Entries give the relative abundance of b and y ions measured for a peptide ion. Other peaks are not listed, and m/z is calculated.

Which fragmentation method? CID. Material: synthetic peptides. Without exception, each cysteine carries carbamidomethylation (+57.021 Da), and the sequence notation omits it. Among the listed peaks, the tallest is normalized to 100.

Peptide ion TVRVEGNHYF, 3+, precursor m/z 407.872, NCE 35
166.0863:6 [y1]
201.1234:11 [b2]
228.6501:2 [b4++]
233.6079:1 [y3++]
293.1714:8 [b5++]
319.1401:6 [y5++]
321.6821:2 [b6++]
329.1496:11 [y2]
357.2245:9 [b3]
383.6614:4 [y6++]
433.1956:12 [y7++]
447.2330:22 [b8++]
456.2929:4 [b4]
466.2085:2 [y3]
511.2462:100 [y8++]
528.7647:28 [b9++]
560.7803:32 [y9++]
580.2514:2 [y4]
585.3355:3 [b5]
637.2729:12 [y5]

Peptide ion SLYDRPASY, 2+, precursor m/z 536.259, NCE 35
182.0812:7 [y1]
201.1234:21 [b2]
269.1132:7 [y2]
364.1867:6 [b3]
436.2009:31 [y7++]
437.2031:16 [y4]
445.7220:17 [b8++]
479.2137:4 [b4]
492.7429:3 [y8++]
593.3042:7 [y5]
635.3148:19 [b5]
708.3311:26 [y6]
803.4046:11 [b7]
871.3945:100 [y7]
890.4366:15 [b8]

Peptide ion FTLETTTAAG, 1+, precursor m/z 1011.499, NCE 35
521.2566:4 [y6]
592.2977:2 [b5]
693.3454:9 [b6]
763.3832:2 [y8]
794.3931:19 [b7]
864.4309:6 [y9]
865.4302:89 [b8]
936.4673:100 [b9]

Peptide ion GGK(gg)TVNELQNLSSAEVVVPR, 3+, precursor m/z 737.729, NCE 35
272.1717:39 [y2]
336.1772:1 [b6++]
357.1881:8 [b3]
371.2401:100 [y3]
428.7480:2 [y8++]
457.2405:1 [b8++]
458.2358:3 [b4]
470.3085:70 [y4]
472.2640:3 [y9++]
521.2698:1 [b9++]
528.8060:1 [y10++]
557.3042:11 [b5]
569.3770:48 [y5]
578.2913:6 [b10++]
585.8275:4 [y11++]
634.8333:44 [b11++]
649.8568:6 [y12++]
671.3471:6 [b6]
678.3493:25 [b12++]
698.4196:52 [y6]
706.3988:6 [y13++]
721.8654:7 [b13++]
757.3839:7 [b14++]
769.4567:24 [y7]
770.9201:11 [y14++]
800.3897:9 [b7]
821.9052:46 [b15++]
827.9416:2 [y15++]
856.4887:34 [y8]
871.4394:41 [b16++]
877.4758:12 [y16++]
913.4738:37 [b8]
920.9736:84 [b17++]
927.9996:5 [y17++]
943.5208:42 [y9]
970.5078:42 [b18++]
1019.0342:2 [b19++]
1041.5323:11 [b9]
1056.6047:3 [y10]
1155.5753:3 [b10]
1170.6477:3 [y11]
1268.6593:6 [b11]
1513.7605:1 [b14]

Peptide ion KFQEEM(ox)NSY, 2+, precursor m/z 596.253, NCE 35
182.0812:10 [y1]
269.1132:9 [y2]
276.1707:4 [b2]
383.1561:7 [y3]
404.2292:17 [b3]
405.1786:4 [b6++]
462.2000:3 [b7++]
505.7160:100 [b8++]
530.1915:13 [y4]
533.2719:13 [b4]
659.2341:9 [y5]
662.3144:14 [b5]
788.2767:14 [y6]
809.3498:17 [b6]
916.3353:4 [y7]
923.3928:19 [b7]
1010.4247:42 [b8]

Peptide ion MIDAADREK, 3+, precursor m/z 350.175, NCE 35
216.6319:29 [y3++]
245.1318:10 [b2]
309.6639:1 [y5++]
345.1825:6 [y6++]
402.6960:96 [y7++]
432.2565:1 [y3]
459.2380:100 [y8++]

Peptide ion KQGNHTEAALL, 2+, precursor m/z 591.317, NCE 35
245.1860:3 [y2]
433.7094:3 [b8++]
469.2279:24 [b9++]
525.7700:100 [b10++]
527.2698:3 [y10++]
565.2841:3 [b5]
666.3318:1 [b6]
795.3744:3 [b7]
866.4115:2 [b8]
937.4486:9 [b9]
1053.5323:2 [y10]

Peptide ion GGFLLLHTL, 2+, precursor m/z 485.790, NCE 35
233.1496:16 [y2]
242.1499:5 [y4++]
262.1186:13 [b3]
298.6920:1 [y5++]
355.2340:25 [y6++]
370.2085:27 [y3]
375.2027:30 [b4]
420.2423:100 [b8++]
428.7682:55 [y7++]
457.2789:27 [y8++]
596.3766:41 [y5]
601.3708:17 [b6]
709.4607:18 [y6]
738.4297:20 [b7]
839.4774:25 [b8]
856.5291:11 [y7]

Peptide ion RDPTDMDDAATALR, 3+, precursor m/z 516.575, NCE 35
175.1190:6 [y1]
185.0977:6 [b3++]
230.6475:6 [y4++]
272.1353:3 [b2]
288.2030:14 [y2]
358.6552:6 [b6++]
359.2401:31 [y3]
416.7116:19 [y8++]
460.2878:100 [y4]
470.2358:11 [b4]
473.6822:31 [b8++]
482.2318:6 [y9++]
509.2007:83 [b9++]
531.3250:47 [y5]
544.7193:72 [b10++]
585.2627:19 [b5]
590.2692:3 [y11++]
595.2432:44 [b11++]
602.3621:11 [y6]
630.7617:22 [b12++]
687.3037:17 [b13++]
696.3090:6 [y13++]
716.3032:11 [b6]
717.3890:14 [y7]
831.3301:8 [b7]
832.4159:8 [y8]
946.3571:8 [b8]

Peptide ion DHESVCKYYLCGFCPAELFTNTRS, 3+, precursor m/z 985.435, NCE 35
363.1987:2 [y3]
364.6371:4 [b6++]
382.1357:6 [b3]
469.1678:4 [b4]
477.2416:7 [y4]
484.2458:1 [y8++]
510.2162:2 [b8++]
519.7643:2 [y9++]
568.2361:16 [b5]
578.2892:22 [y5]
591.7479:3 [b9++]
648.2899:20 [b10++]
721.8403:3 [y12++]
725.3577:37 [y6]
728.2668:25 [b6]
750.3510:9 [y13++]
756.8159:4 [b12++]
830.3663:56 [y14++]
838.4418:35 [y7]
856.3618:12 [b7]
886.9084:8 [y15++]
910.3655:84 [b14++]
958.8918:31 [b15++]
967.4843:50 [y8]
968.4400:42 [y16++]
994.4104:3 [b16++]
1019.4251:5 [b8]
1038.5215:10 [y9]
1049.9717:6 [y17++]
1058.9318:31 [b17++]
1114.0192:4 [y18++]
1115.4738:34 [b18++]
1135.5742:100 [y10]
1182.4884:11 [b9]
1189.0079:22 [b19++]
1194.0345:14 [y19++]
1239.5317:10 [b20++]
1243.5687:6 [y20++]
1287.0847:8 [y21++]
1295.6049:44 [y11]
1296.5532:44 [b21++]
1347.0771:1 [b22++]
1351.6060:20 [y22++]
1442.6732:4 [y12]
1455.6031:5 [b11]
1499.6947:10 [y13]
1512.6246:3 [b12]
1659.7253:9 [y14]
1819.7236:3 [b14]